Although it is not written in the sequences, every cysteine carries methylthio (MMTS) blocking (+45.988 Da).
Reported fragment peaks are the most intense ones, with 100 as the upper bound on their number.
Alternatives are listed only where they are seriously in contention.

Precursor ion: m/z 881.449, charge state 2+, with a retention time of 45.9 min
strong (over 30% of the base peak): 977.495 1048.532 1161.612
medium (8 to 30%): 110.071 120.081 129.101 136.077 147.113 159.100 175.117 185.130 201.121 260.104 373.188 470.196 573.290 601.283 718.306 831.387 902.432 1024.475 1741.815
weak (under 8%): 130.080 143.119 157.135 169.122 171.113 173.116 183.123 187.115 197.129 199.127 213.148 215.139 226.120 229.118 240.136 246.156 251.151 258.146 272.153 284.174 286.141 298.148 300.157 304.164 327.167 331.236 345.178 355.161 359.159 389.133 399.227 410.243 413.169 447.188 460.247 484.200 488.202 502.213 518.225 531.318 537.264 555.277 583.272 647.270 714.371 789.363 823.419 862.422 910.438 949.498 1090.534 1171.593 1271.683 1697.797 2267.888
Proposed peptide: EVSDGIIAPGYEAEALK
Probability: 99%
Modified residues: none; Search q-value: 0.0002; Observed mass: 1760.883 Da; Order not shown by the fragments: E1-V2, S3-G5, P9-G10, Y11-E12, A13-E14, A15-L16
Peak labels: 129.101 = y1-H2O, 136.077 = imm(Y), 143.119 = int. GI-CO, 147.113 = y1, 157.135 = int. IA-CO, 171.113 = int. GI, 185.130 = int. IA, 201.121 = a2, 226.120 = int. APG, 229.118 = b2, 286.141 = int. DGI, 331.236 = y3, 359.159 = int. VSDG, 399.227 = int. DGII, 413.169 = b4-H2O, 447.188 = int. PGYE, 488.202 = b5, 518.225 = int. PGYEA, 531.318 = y5, 573.290 = a6, 583.272 = b6-H2O, 601.283 = b6, 647.270 = int. PGYEAE, 714.371 = b7, 823.419 = y7, 862.422 = y8-H2O, 977.495 = y9, 1048.532 = y10, 1161.612 = y11

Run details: The material is from Acipenser baerii. Sample conditions: material: seminal plasma; treatment: LH-RH injection. The enzyme used for digestion was trypsin. Analysis was carried out on Orbitrap Exploris 480.